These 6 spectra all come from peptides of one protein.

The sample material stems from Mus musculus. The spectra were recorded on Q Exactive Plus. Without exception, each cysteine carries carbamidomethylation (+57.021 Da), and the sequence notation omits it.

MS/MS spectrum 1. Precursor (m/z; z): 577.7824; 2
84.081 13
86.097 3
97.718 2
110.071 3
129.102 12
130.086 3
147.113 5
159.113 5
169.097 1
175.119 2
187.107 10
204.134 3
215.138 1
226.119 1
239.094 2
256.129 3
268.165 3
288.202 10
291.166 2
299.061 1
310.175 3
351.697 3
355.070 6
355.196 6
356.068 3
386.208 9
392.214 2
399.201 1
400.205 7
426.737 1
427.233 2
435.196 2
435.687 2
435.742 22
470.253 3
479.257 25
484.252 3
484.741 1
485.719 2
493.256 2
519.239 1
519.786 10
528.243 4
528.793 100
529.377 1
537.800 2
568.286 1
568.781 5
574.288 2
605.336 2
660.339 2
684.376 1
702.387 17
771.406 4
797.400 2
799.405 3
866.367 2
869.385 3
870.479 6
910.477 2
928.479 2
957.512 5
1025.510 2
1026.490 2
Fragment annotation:
* 147.11 = y1 +K
* 204.13 = y2 +G
* 291.17 = y3 +S
* 392.21 = y4 +T
* 605.34 = y6 +GR
* 702.39 = y7 +P
* 351.70 = y7²⁺
* 869.39 = y8 +S(+79.97)
* 435.20 = y8²⁺
* 528.24 = y10²⁺ +SV
* 187.11 = b2 +VS
* 129.10 = y1-H2O
* 130.09 = y1-NH3
* 684.38 = y7-H2O
* 771.41 = y8-H3PO4
* 386.21 = y8-H3PO4²⁺
* 870.48 = y9-H3PO4
* 435.74 = y9-H3PO4²⁺
* 957.51 = y10-H3PO4
* 479.26 = y10-H3PO4²⁺
* 519.24 = y10-H2O²⁺
* 169.10 = b2-H2O
* 268.17 = b3-H2O
* 355.20 = b4-H3PO4
* 427.23 = b9-H3PO4²⁺
* 910.48 = b10-H3PO4
* 159.11 = a2
* 528.79 = p-H3PO4²⁺
* 568.78 = p-H2O²⁺
* 84.08 = Imm-K-NH3
Peptide: VSVS(+79.97)PGRTSGK
Match confidence: firm
Also possible: none close

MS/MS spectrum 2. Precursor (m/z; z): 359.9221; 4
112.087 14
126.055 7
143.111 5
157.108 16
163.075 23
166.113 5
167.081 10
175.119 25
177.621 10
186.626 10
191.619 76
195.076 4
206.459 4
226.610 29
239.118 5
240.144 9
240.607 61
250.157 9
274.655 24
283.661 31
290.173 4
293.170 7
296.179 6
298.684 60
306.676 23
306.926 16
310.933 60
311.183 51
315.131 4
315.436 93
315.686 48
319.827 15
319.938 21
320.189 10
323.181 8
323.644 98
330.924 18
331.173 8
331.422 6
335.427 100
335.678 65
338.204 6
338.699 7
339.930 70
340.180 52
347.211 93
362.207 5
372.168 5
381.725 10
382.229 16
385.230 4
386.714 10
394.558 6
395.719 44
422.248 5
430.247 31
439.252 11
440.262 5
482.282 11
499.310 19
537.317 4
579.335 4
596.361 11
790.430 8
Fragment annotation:
* 175.12 = y1 +R
* 166.11 = y2²⁺ +R
* 499.31 = y4 +PA
* 250.16 = y4²⁺
* 596.36 = y5 +P
* 298.68 = y5²⁺
* 347.21 = y6²⁺ +P
* 319.83 = y8³⁺ +PS(+79.97)
* 157.11 = b2²⁺ +RR
* 240.61 = b3²⁺ +S(+79.97)
* 385.23 = y3-NH3
* 482.28 = y4-NH3
* 579.34 = y5-NH3
* 290.17 = y5-NH3²⁺
* 338.70 = y6-NH3²⁺
* 381.73 = y7-H3PO4²⁺
* 430.25 = y8-H3PO4²⁺
* 296.18 = b2-NH3
* 382.23 = b3-H3PO4
* 191.62 = b3-H3PO4²⁺
* 240.14 = b4-H3PO4²⁺
* 323.64 = b5-H3PO4²⁺
* 372.17 = b6-H3PO4²⁺
* 335.43 = p-H3PO4⁴⁺
* 422.25 = internal PPAR
* 112.09 = Imm-R-NH3
* 335.68 = p-H3PO4⁴⁺ iso1
Peptide: RRS(+79.97)PS(+79.97)PPPARR
Match confidence: firm
Also possible: none close

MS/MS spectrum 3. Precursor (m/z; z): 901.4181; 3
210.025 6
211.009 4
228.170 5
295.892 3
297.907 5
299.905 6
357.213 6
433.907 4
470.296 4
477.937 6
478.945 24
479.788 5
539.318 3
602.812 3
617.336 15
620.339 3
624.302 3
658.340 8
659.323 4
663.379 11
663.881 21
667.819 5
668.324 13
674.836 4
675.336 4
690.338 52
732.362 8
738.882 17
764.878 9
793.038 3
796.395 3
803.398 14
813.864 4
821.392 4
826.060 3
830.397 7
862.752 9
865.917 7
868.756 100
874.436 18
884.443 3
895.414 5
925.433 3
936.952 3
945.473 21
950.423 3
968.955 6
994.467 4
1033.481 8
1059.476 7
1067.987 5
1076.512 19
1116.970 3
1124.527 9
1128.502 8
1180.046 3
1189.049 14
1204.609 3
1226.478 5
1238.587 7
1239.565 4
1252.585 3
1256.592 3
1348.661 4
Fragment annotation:
* 617.34 = y5
* 732.36 = y6 +D
* 803.40 = y7 +A
* 874.44 = y8 +A
* 945.47 = y9 +A
* 1076.51 = y10 +M
* 1204.61 = y11 +K
* 602.81 = y11²⁺
* 1348.66 = y13 +GS
* 674.84 = y13²⁺
* 738.88 = y14²⁺ +K
* 796.40 = y15²⁺ +D
* 925.43 = y17²⁺ +EE
* 968.96 = y18²⁺ +S
* 1033.48 = y19²⁺ +E
* 1116.97 = y20²⁺ +S(+79.97)
* 228.17 = b2 +KV
* 357.21 = b3 +E
* 470.30 = b4 +L
* 1226.48 = b10
* 813.86 = b14²⁺
* 950.42 = b17²⁺ +MAA
* 1067.99 = y20-H3PO4²⁺
* 1124.53 = y21-H3PO4²⁺
* 1189.05 = y22-H3PO4²⁺
* 1238.59 = y23-H3PO4²⁺
* 539.32 = b5-H3PO4
* 884.44 = b8-H3PO4
* 1128.50 = b10-H3PO4
* 1256.59 = b11-H3PO4
* 764.88 = b14-H3PO4²⁺
* 830.40 = b15-H3PO4²⁺
* 865.92 = b16-H3PO4²⁺
* 936.95 = b18-H3PO4²⁺
* 994.47 = b19-H3PO4²⁺
* 868.76 = p-H3PO4³⁺
* 895.41 = p-H2O³⁺
* 675.34 = y13²⁺ iso1
Peptide: KVELS(+79.97)ESEEDKGSKMAAADSVQQR
Match confidence: firm
Also possible: none close

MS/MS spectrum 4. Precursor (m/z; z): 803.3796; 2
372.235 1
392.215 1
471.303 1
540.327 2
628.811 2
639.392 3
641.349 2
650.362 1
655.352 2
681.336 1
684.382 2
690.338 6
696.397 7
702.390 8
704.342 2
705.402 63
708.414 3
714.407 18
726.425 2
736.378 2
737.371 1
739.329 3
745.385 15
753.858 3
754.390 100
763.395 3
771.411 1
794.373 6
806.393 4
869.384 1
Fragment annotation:
* 392.22 = y4
* 702.39 = y7 +PGR
* 869.38 = y8 +S(+79.97)
* 739.33 = y13²⁺
* 372.24 = b3 +KSR
* 471.30 = b4 +V
* 737.37 = b6 +S(+79.97)V
* 684.38 = y7-H2O
* 771.41 = y8-H3PO4
* 690.34 = y13-H3PO4²⁺
* 540.33 = b5-H3PO4
* 639.39 = b6-H3PO4
* 806.39 = b7-H3PO4
* 681.34 = b13-H3PO4²⁺
* 754.39 = p-H3PO4²⁺
* 794.37 = p-H2O²⁺
Peptide: KSRVS(+79.97)VS(+79.97)PGRTSGK
Match confidence: good
Also possible: none close

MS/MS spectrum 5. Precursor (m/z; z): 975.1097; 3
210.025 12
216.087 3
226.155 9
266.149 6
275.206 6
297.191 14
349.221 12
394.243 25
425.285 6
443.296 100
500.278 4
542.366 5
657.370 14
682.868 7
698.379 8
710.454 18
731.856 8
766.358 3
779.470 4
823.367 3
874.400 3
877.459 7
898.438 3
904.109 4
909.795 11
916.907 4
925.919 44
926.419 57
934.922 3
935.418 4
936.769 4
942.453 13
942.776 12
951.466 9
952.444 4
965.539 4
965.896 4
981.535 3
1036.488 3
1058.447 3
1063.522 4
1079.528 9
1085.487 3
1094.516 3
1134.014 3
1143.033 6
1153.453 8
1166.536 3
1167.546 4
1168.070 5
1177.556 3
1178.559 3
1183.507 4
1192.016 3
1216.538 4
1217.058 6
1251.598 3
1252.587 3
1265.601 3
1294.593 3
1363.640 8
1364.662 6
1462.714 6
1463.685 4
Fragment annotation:
* 275.21 = y2 +KK
* 443.30 = y4 +PA
* 542.37 = y5 +V
* 710.45 = y7 +PA
* 877.46 = y8 +S(+79.97)
* 1063.52 = y9 +W
* 1177.56 = y10 +N
* 1462.71 = y13 +PST
* 731.86 = y13²⁺
* 1036.49 = y18²⁺
* 226.16 = b2 +KP
* 394.24 = b4 +PA
* 951.47 = b9
* 1079.53 = b10 +Q
* 1166.54 = b11 +S
* 1294.59 = b12 +Q
* 823.37 = b15²⁺ +S(+79.97)PS
* 425.29 = y4-H2O
* 779.47 = y8-H3PO4
* 965.54 = y9-H3PO4
* 682.87 = y13-H3PO4²⁺
* 766.36 = y14-H3PO4²⁺
* 1216.54 = y22-H3PO4²⁺
* 657.37 = b7-H3PO4
* 981.54 = b10-H3PO4
* 1363.64 = b13-H3PO4
* 1058.45 = b19-H3PO4²⁺
* 1192.02 = b22-H3PO4²⁺
* 942.45 = p-H3PO4³⁺
* 266.15 = internal PPA
* 297.19 = internal PAK
* 942.78 = p-H3PO4³⁺ iso1
* 1167.55 = b11 iso1
* 1178.56 = y10 iso1
* 1217.06 = y22-H3PO4²⁺ iso1
* 1364.66 = b13-H3PO4 iso1
Peptide: KPPAPPS(+79.97)PVQSQS(+79.97)PSTNWS(+79.97)PAVPAKK
Match confidence: firm
Also possible: none close

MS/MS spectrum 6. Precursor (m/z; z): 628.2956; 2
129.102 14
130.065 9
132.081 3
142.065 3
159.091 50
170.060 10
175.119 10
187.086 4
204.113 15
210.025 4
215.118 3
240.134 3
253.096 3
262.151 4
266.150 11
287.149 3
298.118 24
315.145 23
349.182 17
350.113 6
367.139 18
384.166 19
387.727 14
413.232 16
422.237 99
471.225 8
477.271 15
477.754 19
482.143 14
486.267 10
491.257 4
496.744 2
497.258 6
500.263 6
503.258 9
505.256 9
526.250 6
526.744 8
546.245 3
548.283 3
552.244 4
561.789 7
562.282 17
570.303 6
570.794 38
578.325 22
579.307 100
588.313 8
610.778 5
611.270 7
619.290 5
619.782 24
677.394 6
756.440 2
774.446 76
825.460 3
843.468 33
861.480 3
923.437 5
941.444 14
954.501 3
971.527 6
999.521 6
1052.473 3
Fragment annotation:
* 175.12 = y1 +R
* 262.15 = y2 +S
* 349.18 = y3 +S
* 578.33 = y5 +TK
* 677.39 = y6 +V
* 774.45 = y7 +P
* 387.73 = y7²⁺
* 941.44 = y8 +S(+79.97)
* 471.23 = y8²⁺
* 315.15 = b2 +WQ
* 482.14 = b3 +S(+79.97)
* 756.44 = y7-H2O
* 843.47 = y8-H3PO4
* 923.44 = y8-H2O
* 422.24 = y8-H3PO4²⁺
* 971.53 = y9-H3PO4
* 1052.47 = y9-NH3
* 486.27 = y9-H3PO4²⁺
* 526.25 = y9-H2O²⁺
* 526.74 = y9-NH3²⁺
* 298.12 = b2-NH3
* 384.17 = b3-H3PO4
* 287.15 = a2
* 579.31 = p-H3PO4²⁺
* 619.29 = p-H2O²⁺
* 619.78 = p-NH3²⁺
* 159.09 = Imm-W
Peptide: WQS(+79.97)PVTKSSR
Match confidence: firm
Also possible: none close

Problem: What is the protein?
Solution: Serine/arginine repetitive matrix protein 1 (Srrm1, Q52KI8).

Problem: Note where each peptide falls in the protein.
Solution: KSRVSVSPGRTSGK (423-436), VSVSPGRTSGK (426-436), KVELSESEEDKGSKMAAADSVQQR (457-480), WQSPVTKSSR (548-557), RRSPSPPPARR (559-569), KPPAPPSPVQSQSPSTNWSPAVPAKK (804-829).

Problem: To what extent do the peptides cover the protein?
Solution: 85 out of 946 residues (9%).